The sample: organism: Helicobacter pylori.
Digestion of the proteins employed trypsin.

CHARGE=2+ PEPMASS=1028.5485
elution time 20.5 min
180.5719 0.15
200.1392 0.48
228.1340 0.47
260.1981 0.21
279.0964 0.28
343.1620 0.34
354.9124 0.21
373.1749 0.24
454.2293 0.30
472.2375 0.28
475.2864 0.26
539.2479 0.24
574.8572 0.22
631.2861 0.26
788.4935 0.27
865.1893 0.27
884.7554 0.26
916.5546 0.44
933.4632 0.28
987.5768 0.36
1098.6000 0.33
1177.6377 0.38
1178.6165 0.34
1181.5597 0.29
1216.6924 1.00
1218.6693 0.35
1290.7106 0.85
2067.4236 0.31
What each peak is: a2 200.1392, b2 228.1340, y2 260.1981, b3 343.1620, int. LDYF 539.2479, y11 1177.6377, y12 1290.7106
Leading candidate: NLDYFLLDDIITTGTTLK 0.90
Elemental formula: C94H150N20O31
Calculated mass: 2055.0776 Da
Precursor error: +2.4 ppm
Cleavages seen: 5 of 17
Order not fixed by the main ion series: N1-L2, Y4-L6, D8-T16, L17-K18